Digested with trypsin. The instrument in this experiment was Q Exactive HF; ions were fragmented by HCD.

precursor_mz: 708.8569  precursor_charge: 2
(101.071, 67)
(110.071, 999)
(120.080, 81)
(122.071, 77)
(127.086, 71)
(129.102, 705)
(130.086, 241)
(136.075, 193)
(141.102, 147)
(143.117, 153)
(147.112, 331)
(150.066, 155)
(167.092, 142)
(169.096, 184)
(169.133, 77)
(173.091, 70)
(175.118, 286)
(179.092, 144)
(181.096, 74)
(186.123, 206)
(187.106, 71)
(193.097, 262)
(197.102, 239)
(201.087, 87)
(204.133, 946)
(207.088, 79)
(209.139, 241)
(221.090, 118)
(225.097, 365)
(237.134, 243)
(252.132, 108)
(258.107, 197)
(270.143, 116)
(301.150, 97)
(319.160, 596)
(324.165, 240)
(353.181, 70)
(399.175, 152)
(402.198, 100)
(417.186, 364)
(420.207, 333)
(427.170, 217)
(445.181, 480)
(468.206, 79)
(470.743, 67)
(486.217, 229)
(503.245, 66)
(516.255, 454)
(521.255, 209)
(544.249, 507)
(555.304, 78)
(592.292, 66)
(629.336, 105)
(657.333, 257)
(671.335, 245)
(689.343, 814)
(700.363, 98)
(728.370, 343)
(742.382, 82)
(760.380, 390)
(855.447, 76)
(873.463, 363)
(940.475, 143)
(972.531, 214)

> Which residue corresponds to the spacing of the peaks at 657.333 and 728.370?
A difference of 71.037 is observed; it matches alanine (A), residue mass 71.037.

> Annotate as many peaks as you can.
y1+ +K at 147.112; y2+ +G at 204.133; y3+ +N[+0.9840] at 319.160; y4+ +T at 420.207; y5+ +T at 521.255; y6+ +A at 592.292; y7+ +P at 689.343; y8+ +A at 760.380; y9+ +L at 873.463; y10+ +V at 972.531; y11++ +H at 555.304; b2+ +GY at 221.090; b4+ +SH at 445.181; b5+ +V at 544.249; b6+ +L at 657.333; b7+ +A at 728.370; y1-H2O+ at 129.102; y1-NH3+ at 130.086; y2-H2O+ at 186.123; y2-NH3+ at 187.106; y3-H2O+ at 301.150; y4-H2O+ at 402.198; y5-H2O+ at 503.245; y7-H2O+ at 671.335; y9-H2O+ at 855.447; b4-H2O+ at 427.170; a2+ at 193.097; a4+ at 417.186; a5+ at 516.255; a6+ at 629.336; AP-CO internal at 141.102; AP internal at 169.096; AT internal at 173.091; SH-CO internal at 197.102; SH-H2O internal at 207.088; HV-CO internal at 209.139; SH internal at 225.097; HV internal at 237.134; PAT-H2O internal at 252.132; PAT internal at 270.143; SHV internal at 324.165; PATTN[+0.9840] internal at 486.217; Imm-H at 110.071; Imm-Y at 136.075

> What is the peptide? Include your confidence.
1. GYSHVLAPATTN[+0.9840]GK - 0.99

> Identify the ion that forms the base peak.
The annotation at m/z 110.071 is Imm-H, which stands for the immonium ion of histidine.

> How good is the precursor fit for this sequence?
That is an error of -3.7 ppm, since the calculated m/z is 708.8595.

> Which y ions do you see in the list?
y1, y2, y3, y4, y5, y6, y7, y8, y9, y10 and y11.

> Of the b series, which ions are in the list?
b2, b4, b5, b6 and b7.